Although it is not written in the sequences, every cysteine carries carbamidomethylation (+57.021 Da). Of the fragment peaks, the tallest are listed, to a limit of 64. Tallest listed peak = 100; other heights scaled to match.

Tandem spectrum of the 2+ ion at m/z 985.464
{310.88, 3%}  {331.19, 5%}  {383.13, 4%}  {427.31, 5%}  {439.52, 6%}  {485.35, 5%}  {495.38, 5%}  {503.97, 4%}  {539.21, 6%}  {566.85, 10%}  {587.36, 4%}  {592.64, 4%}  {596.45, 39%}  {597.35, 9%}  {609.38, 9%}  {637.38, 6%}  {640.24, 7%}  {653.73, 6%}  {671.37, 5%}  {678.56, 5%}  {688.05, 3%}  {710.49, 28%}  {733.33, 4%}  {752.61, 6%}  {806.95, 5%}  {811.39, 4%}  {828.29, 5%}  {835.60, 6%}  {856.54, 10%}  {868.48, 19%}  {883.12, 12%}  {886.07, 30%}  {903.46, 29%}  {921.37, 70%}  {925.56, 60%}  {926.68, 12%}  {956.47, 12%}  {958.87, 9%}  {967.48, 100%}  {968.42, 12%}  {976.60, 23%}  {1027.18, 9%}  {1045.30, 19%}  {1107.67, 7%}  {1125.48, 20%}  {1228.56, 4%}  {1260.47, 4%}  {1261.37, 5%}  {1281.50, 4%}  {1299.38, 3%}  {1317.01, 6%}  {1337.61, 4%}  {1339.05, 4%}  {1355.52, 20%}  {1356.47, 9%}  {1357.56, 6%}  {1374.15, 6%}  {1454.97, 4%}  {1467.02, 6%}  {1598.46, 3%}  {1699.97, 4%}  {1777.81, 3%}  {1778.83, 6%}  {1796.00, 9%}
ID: QAASQESE[+14.0157]EAGGTGGPPAGVR 85%
Modified residues: methylation on E8; Intensity explained: 55%; Bonds covered: 13 of 20; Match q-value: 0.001; Protein match: KN motif and ankyrin repeat domain-containing protein 2 (KANK2, Q63ZY3); Protein positions: 460-480; Protein's organism: Homo sapiens; Order taken from the database: Q5-E6, S7-E8, E9-A10, P16-A18, G19-V20
Peak identities:
* 921.37 = y20²⁺
* 925.56 = y11
* 596.45 = y6
* 886.07 = y19²⁺
* 710.49 = y8
* 976.60 = parent-H2O²⁺
* 1355.52 = y15
* 1125.48 = y13
* 868.48 = y10
* 1045.30 = b10
* 956.47 = b9-H2O
* 926.68 = y11 iso1
* 1356.47 = y15 iso1
* 1796.00 = b20
* 1107.67 = y13-H2O
* 1778.83 = b20-NH3
* 331.19 = y3
* 828.29 = b8-NH3
* 806.95 = y17²⁺
* 678.56 = y15²⁺
* 1699.97 = y18
* 1260.47 = b13
* 1337.61 = y15-H2O
* 811.39 = y9
* 587.36 = a6
* 1777.81 = b20-H2O

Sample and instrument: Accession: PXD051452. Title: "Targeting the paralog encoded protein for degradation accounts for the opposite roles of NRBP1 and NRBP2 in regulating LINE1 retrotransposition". This sample is of Homo sapiens origin. The study asks how the paralogous pseudokinases NRBP1 and NRBP2 regulate LINE1 retrotransposition. Endogenous NRBP1/2 was immunoprecipitated from MCF-7 cells with an antibody recognising both proteins and compared with a normal rabbit IgG control, in three replicates, to define the interactome. CHAPS lysis, anti-NRBP1/2 or IgG immunoprecipitation on Protein G Dynabeads, 4–12% Bis-Tris gel, in-gel trypsin digestion; nanoLC C18 on LTQ Orbitrap XL (TOP5) or Orbitrap Elite (TOP25), data-dependent acquisition. Conditions of this sample: strain: MCF-7; material: cells; extract: immunoprecipitate, in-gel trypsin digest. The proteins had been digested by trypsin. Low-resolution MS/MS; allow 0.5 m/z on fragment masses.